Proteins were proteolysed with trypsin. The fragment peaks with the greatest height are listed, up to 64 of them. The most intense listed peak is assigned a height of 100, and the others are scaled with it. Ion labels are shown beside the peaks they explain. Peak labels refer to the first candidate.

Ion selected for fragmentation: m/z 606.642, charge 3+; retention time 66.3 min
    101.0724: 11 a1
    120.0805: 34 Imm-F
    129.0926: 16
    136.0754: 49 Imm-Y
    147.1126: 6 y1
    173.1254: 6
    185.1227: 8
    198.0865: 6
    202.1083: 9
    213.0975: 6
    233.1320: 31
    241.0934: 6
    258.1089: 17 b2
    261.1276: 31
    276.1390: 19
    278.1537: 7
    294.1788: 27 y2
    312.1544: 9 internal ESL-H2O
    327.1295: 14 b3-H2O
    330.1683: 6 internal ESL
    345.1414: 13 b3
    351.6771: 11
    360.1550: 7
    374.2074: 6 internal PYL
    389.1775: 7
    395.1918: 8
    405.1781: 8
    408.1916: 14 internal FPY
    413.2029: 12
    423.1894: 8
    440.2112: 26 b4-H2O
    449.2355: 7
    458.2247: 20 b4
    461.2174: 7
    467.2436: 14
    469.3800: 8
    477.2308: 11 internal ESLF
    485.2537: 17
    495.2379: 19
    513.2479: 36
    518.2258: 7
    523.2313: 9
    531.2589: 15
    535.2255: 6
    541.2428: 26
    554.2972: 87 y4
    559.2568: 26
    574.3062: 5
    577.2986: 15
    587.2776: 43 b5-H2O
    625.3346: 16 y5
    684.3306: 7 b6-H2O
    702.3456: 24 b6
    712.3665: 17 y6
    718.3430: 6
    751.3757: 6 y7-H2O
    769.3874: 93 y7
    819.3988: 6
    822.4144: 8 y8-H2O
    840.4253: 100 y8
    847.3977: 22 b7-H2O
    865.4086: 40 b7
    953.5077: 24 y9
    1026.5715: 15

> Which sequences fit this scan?
QESLFPYLAGSAPYFK (secure)